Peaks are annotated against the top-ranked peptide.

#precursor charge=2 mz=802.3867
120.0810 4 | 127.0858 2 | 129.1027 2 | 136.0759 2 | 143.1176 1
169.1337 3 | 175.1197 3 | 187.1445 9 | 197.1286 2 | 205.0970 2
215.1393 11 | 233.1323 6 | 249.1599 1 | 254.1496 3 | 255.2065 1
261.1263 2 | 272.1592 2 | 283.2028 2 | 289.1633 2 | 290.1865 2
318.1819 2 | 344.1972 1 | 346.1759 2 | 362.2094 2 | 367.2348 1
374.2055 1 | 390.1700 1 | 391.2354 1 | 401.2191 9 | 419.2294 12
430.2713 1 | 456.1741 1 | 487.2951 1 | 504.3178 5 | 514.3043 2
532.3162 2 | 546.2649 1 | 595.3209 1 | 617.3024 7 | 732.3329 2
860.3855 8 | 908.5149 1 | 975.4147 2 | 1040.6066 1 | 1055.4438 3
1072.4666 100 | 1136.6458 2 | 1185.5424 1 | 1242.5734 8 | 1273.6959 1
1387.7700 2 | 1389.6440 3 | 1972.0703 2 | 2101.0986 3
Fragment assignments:
y1	175.1197
y2	289.1633
y4	546.2649
y5	617.3024
y6	732.3329
y7	860.3855
y8	975.4147
y9	1072.4666
y10	1185.5424
y11	1242.5734
y12	1389.6440
b2	215.1393
b3	362.2094
b4	419.2294
b5	532.3162
y9-NH3	1055.4438
b2-H2O	197.1286
b3-H2O	344.1972
b4-H2O	401.2191
b5-H2O	514.3043
a2	187.1445
a4	391.2354
a5	504.3178
internal-FG	205.0970
internal-LFG	318.1819
internal-PDQD	456.1741
imm F	120.0810
Best candidate: TLFGIPDQDAQENR
Match confidence: 99%
Mods: none
Theoretical neutral mass: 1602.7638 Da
Explained intensity: 80%
Bond coverage: 11 of 13
Precursor neutral mass: 1602.759 Da
Order not shown by the fragments: T1-L2, Q11-E12

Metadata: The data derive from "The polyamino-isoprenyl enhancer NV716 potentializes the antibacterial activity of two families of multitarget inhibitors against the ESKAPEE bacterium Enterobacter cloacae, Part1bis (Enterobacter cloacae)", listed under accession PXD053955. The sample is from Enterobacter cloacae. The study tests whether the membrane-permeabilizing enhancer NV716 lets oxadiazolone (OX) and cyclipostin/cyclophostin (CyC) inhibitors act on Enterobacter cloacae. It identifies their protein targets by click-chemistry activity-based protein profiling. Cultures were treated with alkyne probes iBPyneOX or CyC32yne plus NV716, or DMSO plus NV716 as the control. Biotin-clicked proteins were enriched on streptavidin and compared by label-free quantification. The sample: strain: ATCC 23355; material: cell lysate; extract: streptavidin enrichment of click-labelled proteins. Cleaved with trypsin. Which instrument? Q Exactive Plus. These are deconvoluted peaks, so an ion of higher charge, the precursor included, can appear at its 1+ m/z.